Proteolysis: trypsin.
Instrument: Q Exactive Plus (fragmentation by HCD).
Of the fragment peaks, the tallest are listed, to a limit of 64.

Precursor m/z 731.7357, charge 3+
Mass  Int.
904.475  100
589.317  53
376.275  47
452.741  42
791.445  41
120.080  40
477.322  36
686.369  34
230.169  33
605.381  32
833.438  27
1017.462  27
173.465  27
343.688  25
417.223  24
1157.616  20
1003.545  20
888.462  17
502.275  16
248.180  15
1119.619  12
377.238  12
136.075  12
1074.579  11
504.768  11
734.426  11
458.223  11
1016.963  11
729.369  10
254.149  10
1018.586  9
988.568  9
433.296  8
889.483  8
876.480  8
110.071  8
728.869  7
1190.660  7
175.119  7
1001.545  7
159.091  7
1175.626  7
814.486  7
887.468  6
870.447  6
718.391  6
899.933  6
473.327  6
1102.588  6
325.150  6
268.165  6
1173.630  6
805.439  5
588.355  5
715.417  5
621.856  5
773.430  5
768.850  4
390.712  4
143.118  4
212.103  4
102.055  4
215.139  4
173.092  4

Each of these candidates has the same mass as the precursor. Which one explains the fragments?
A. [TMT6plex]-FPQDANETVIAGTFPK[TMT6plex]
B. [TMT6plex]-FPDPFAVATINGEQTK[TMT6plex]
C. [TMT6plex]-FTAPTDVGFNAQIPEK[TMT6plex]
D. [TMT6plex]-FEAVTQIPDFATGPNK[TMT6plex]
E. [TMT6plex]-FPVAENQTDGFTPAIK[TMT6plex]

B, that is, [TMT6plex]-FPDPFAVATINGEQTK[TMT6plex]. b and y ion matches: 3 for A, 15 for B, 2 for C, 4 for D and 4 for E.

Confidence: 99%
Matched peaks:
- 376.275: y1
- 477.322: y2
- 605.381: y3
- 734.426: y4
- 791.445: y5
- 1119.619: y8
- 1190.660: y9
- 377.238: b1
- 589.317: b3
- 686.369: b4
- 833.438: b5
- 904.475: b6
- 1003.545: b7
- 1074.579: b8
- 1175.626: b9
- 588.355: y3-NH3
- 773.430: y5-H2O
- 888.462: y6-NH3
- 1001.545: y7-NH3
- 1102.588: y8-NH3
- 1173.630: y9-NH3
- 1157.616: b9-H2O
- 805.439: a5
- 876.480: a6
- 173.092: int AT
- 215.139: int TI
- 102.055: imm(E)
- 120.080: imm(F)
- 230.169: intact tag